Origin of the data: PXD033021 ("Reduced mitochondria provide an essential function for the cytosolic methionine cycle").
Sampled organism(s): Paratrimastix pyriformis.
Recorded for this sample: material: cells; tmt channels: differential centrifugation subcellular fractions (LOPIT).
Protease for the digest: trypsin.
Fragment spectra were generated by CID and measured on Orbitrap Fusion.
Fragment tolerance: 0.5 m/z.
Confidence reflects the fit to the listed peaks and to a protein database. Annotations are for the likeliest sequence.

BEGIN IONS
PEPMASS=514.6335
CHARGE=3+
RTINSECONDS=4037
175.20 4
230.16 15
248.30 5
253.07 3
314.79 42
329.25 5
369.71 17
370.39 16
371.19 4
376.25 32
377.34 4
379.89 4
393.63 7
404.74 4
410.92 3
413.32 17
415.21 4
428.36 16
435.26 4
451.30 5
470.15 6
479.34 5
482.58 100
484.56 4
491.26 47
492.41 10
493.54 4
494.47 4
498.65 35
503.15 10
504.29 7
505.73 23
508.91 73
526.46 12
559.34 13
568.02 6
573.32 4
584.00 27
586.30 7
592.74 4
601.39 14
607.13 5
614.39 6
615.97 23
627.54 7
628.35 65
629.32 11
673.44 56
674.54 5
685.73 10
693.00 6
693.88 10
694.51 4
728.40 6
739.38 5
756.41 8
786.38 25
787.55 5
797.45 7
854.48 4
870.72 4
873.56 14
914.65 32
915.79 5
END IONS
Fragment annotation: 314.79 [y3^2]; 329.25 [b1]; 369.71 [y4-H2O^2]; 376.25 [y1]; 377.34 [y1 13C]; 428.36 [b2]; 435.26 [y5^2]; 491.26 [y2]; 508.91 [prec-H2O^3]; 526.46 [b7^2]; 559.34 [b3]; 584.00 [b8^2]; 628.35 [y3]; 629.32 [y3 13C]; 673.44 [b4]; 674.54 [b4 13C]; 739.38 [y4-NH3]; 756.41 [y4]; 786.38 [b5]; 787.55 [b5 13C]; 914.65 [b6]; 915.79 [b6 13C]
Proposed sequence: [TMT6plex]-VVMNIQHDK[TMT6plex], probability 0.99
Modifications: a TMT 6/10/11-plex tag on the N-terminus and a TMT 6/10/11-plex tag on K9; Theoretical neutral mass: 1540.8801 Da; Error: -0.9 ppm; Bond coverage: 8 of 8; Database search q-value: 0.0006; Protein: Pyruvate, phosphate dikinase (PPDK, A0SNX6); Residues: 138-146; Organism: Paratrimastix pyriformis; Precursor neutral mass: 1540.879 Da